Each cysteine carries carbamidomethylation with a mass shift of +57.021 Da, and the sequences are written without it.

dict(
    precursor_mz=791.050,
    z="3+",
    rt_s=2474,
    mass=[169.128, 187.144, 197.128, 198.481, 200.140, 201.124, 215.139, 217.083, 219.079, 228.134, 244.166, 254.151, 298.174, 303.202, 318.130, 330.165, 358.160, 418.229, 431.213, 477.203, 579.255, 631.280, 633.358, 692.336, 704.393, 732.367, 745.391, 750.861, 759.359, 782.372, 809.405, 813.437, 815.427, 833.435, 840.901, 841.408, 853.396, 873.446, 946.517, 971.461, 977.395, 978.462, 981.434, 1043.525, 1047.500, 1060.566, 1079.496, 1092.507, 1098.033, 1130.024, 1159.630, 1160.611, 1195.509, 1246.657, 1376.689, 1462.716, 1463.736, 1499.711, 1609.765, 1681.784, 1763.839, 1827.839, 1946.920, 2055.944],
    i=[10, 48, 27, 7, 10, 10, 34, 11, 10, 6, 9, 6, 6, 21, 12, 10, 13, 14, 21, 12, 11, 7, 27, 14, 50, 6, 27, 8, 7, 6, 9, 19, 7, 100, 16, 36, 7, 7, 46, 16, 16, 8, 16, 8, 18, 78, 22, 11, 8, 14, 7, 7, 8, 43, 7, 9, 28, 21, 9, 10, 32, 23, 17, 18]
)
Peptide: ITTDLM(+15.99)AM(+15.99)SESVNIEASKDGVK
Assignment confidence: high, 99%
Modifications: oxidation on M6 and oxidation on M8; Formula: C97H167N25O39S2; Intensity explained: 61%; Cleavages seen: 15 of 21; Protein: DNA sliding clamp PCNA (SMACR_04881, A0A8S8ZZH9); Residues: 147-168; Precursor neutral mass: 2370.128 Da; Order taken from the database: I1-T2, M8-E10, S17-K18, G20-K22
Assignments:
a2	187.144
b2-H2O	197.128
internal-NI-CO	200.140
b2	215.139
internal-TD	217.083
internal-M(+15.99)A	219.079
internal-NI	228.134
b3-H2O	298.174
y3	303.202
internal-TTD	318.130
internal-TDL	330.165
y4	418.229
b4	431.213
internal-TDLM(+15.99)	477.203
y6	633.358
y7	704.393
y8-H2O	815.427
y8	833.435
y16++	840.901
y9	946.517
y10-NH3	1043.525
y10	1060.566
y11	1159.630
y12	1246.657
y15	1609.765
y17-CH4SO	1763.839
y17	1827.839
y19	2055.944

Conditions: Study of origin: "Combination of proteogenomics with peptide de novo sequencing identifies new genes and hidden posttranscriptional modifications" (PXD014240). The sample analysed here came from Sordaria macrospora. The sample: strain: R19027 (wild type); genotype: wild type; genome: PRJNA391581; material: mycelium; time: 7 days; medium: BMM liquid medium; method: trypsin digestion, pH 8. Cleavage enzyme: trypsin.